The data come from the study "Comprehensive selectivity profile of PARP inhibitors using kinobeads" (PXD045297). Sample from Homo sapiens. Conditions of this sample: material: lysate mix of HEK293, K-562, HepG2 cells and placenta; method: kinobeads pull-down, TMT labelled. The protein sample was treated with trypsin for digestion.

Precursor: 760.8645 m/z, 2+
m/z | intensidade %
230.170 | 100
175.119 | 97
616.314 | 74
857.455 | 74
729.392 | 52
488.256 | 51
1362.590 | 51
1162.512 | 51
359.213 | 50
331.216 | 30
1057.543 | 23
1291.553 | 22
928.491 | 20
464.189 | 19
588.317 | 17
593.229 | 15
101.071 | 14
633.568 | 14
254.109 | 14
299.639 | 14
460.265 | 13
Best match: [TMT6plex]-EEQLQAEC[Carbamidomethyl]ER, probability 99%
Theoretical neutral mass: 1519.7140 Da; Mass error: +0.3 ppm; Intensity explained: 86%; Stretches of unproven order: C8-E9
Assignments: y(1) at 175.119; y(3) at 464.189; y(4) at 593.229; y(9) at 1162.512; b(1) at 359.213; b(2) at 488.256; b(3) at 616.314; b(4) at 729.392; b(5) at 857.455; b(6) at 928.491; b(7) at 1057.543; a(1) at 331.216; a(2) at 460.265; a(3) at 588.317; Q immonium at 101.071; whole tag at 230.170